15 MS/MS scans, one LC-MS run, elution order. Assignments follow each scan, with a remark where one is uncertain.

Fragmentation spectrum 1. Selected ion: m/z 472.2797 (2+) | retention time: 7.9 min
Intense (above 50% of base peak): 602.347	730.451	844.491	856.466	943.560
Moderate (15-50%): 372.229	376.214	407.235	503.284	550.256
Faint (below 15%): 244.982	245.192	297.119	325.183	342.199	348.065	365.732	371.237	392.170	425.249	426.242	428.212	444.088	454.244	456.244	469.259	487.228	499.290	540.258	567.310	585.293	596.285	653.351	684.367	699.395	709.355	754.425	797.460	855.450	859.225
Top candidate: VNKVNEIK (0.95)
Fragment matches:
503.284 → y4
602.347 → y5
730.451 → y6
365.732 → y6^2
844.491 → y7
684.367 → b6
797.460 → b7
325.183 → b3-17
943.560 → precursor
456.244 → int. VNEI

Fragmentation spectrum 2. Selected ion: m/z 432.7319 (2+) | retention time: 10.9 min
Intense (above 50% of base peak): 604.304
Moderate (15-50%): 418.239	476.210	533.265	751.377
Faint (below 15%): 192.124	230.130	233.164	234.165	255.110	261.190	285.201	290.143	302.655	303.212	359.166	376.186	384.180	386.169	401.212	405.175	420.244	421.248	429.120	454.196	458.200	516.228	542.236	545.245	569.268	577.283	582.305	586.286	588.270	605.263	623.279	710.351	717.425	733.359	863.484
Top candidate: LFADDRK (0.90)
Fragment matches:
303.212 → y2
418.239 → y3
533.265 → y4
604.304 → y5
302.655 → y5^2
751.377 → y6
376.186 → y6^2
285.201 → y2-18
401.212 → y3-17
586.286 → y5-18
733.359 → y6-18
233.164 → a2
458.200 → int. ADDR

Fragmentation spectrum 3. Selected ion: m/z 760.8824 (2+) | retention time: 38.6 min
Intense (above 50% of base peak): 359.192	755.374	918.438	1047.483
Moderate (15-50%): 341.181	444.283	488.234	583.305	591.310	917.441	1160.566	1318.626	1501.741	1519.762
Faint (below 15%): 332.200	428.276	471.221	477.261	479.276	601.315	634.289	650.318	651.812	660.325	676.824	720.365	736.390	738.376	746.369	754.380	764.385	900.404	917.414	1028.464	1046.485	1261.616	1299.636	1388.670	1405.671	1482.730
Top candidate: no peptide assigned
Some peaks fit a peptide that may have been co-isolated: LSGTLEYYNTQTK, charge 2, m/z 759.38; its peaks: b4 359.192, y5 591.310, b6 601.315, b7 764.385, y7 917.441, y8 1046.485

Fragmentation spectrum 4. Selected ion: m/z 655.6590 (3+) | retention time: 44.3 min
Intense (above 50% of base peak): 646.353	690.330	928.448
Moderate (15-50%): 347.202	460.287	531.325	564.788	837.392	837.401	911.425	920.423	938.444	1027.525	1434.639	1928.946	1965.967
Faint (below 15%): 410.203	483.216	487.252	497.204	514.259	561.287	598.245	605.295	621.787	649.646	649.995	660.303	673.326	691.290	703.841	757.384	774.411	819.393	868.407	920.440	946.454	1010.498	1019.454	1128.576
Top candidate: TLTHNSYPLTFEGSLER (0.60)
Fragment matches:
561.287 → y5
690.330 → y6
837.401 → y7
938.444 → y8
1027.525 → b9
514.259 → b9^2
1128.576 → b10
564.788 → b10^2
487.252 → y4-17
673.326 → y6-17
819.393 → y7-18
410.203 → y7-18^2
920.440 → y8-18
1010.498 → b9-17
649.646 → precursor-18^3
649.995 → precursor-17^3

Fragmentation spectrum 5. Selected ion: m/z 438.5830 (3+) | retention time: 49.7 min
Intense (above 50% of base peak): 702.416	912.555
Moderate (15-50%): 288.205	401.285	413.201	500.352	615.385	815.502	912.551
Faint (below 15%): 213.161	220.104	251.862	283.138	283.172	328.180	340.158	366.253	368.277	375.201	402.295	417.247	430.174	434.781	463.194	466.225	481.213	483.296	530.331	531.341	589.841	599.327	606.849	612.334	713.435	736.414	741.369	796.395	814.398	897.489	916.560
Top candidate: unassigned

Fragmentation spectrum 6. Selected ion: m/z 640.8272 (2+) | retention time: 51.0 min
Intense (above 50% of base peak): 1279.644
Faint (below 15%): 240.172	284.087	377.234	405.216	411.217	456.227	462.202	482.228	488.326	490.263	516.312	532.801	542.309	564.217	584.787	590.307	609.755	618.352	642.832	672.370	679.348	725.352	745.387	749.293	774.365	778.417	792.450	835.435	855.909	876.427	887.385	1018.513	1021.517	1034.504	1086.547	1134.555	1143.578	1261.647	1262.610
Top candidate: HGPIMNDLLDR (0.85)
Fragment matches:
516.312 → y4
745.387 → y6
876.427 → y7
1086.547 → y9
1143.578 → y10

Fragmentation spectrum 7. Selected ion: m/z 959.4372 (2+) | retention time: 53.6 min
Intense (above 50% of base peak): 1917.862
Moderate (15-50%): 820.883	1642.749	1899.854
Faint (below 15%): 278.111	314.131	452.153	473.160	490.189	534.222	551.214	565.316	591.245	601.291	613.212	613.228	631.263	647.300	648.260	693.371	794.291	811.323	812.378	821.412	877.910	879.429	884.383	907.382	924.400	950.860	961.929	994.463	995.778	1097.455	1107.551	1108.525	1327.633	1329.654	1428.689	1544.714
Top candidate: unidentified
Some peaks fit a peptide that may have been co-isolated: YNPDTGYLNGEQYNIR, charge 2, m/z 958.94; its peaks: b2 278.111, b5 591.245, b6 648.260, y5 693.371, b7 811.323, y7 879.429

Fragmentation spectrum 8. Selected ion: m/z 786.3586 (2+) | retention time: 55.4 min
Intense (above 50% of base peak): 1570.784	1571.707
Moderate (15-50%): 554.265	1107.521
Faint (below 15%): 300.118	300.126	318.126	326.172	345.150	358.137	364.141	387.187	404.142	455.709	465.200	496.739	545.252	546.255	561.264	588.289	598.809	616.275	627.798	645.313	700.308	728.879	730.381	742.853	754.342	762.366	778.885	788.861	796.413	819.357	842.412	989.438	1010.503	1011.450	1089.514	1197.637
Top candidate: unknown

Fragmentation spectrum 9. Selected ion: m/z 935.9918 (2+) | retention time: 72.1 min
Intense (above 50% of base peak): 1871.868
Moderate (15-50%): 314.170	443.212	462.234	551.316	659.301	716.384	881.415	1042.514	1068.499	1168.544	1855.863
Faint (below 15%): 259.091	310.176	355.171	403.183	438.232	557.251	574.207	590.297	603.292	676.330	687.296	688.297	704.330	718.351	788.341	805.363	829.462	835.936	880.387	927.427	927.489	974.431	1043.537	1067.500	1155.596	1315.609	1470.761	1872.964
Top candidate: unknown

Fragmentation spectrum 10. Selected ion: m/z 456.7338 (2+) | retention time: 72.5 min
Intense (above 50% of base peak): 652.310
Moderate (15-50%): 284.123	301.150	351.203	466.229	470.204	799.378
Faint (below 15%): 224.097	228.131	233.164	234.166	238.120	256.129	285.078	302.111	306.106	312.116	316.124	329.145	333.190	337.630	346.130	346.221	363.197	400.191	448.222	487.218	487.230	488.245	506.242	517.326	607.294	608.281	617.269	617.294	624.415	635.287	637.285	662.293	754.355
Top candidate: unassigned

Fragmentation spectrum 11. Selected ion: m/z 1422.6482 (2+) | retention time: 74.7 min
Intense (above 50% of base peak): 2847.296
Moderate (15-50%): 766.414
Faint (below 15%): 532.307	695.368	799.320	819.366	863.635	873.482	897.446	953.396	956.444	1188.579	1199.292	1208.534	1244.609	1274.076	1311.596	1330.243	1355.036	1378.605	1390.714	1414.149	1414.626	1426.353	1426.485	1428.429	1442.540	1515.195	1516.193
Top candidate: unassigned
Some peaks fit a peptide that may have been co-isolated: IADEYSGTDAGNLANYYAGMAYLNTGK, charge 2, m/z 1422.15; its peaks: y5 532.307, y6 695.368, y7 766.414, y8 897.446, y11 1188.579, b14 1378.605

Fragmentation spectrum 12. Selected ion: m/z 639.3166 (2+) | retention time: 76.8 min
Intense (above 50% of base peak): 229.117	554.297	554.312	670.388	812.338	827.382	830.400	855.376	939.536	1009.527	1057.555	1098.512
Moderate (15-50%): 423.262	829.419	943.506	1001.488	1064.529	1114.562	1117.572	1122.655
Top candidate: not identified

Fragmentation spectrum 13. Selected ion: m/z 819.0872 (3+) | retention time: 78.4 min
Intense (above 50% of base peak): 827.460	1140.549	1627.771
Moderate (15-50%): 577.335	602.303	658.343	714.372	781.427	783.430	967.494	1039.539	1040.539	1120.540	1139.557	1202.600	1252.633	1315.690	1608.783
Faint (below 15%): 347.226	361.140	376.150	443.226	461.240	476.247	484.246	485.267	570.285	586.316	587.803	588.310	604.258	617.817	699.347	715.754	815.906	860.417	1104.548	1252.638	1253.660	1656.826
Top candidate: no reliable match
Some peaks fit a peptide that may have been co-isolated: KEAGVTAGLPDYINGWGFMVVTK, charge 3, m/z 818.42; its peaks: y5 577.335, b6 586.316, y7 781.427, b9 827.460, b11 1039.539, b12 1202.600, b13 1315.690

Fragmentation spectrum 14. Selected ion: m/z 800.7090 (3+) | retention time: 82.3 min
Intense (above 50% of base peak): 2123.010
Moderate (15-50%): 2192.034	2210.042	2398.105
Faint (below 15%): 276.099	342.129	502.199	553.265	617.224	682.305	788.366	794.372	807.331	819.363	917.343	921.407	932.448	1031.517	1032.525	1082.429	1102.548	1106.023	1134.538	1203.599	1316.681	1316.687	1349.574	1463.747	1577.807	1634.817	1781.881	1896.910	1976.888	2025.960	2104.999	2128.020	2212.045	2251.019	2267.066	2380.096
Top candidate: none found
Some peaks fit a peptide that may have been co-isolated: MGSPEDFGNFITAVIHEGSFDK, charge 3, m/z 800.04; its peaks: b3 276.099, b5 502.199, y5 553.265, b6 617.224, y6 682.305, y7 819.363, y8 932.448, y9 1031.517, b10 1082.429, y10 1102.548, y11 1203.599, y12 1316.687, y13 1463.747, y15 1634.817, y16 1781.881, y17 1896.910, y18 2025.960, y19 2123.010, y20 2210.042, y21 2267.066

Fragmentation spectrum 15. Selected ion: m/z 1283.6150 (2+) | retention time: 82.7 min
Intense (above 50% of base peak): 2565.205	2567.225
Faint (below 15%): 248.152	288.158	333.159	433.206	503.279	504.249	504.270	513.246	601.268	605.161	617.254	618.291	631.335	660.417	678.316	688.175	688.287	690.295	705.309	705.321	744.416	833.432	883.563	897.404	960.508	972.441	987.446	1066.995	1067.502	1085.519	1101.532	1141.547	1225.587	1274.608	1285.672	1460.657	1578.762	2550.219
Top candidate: unknown
Some peaks fit a peptide that may have been co-isolated: DGIFANSPWIDENFNTIQAWAR, charge 2, m/z 1283.11; its peaks: b4 433.206, b5 504.249, b6 618.291, y5 631.335, b7 705.321, y6 744.416, b10 1101.532

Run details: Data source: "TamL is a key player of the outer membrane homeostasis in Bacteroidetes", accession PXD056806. Sample from Flavobacterium johnsoniae. Recorded for this sample: medium: CYE medium. Cleavage enzyme: trypsin. Measured on timsTOF Pro.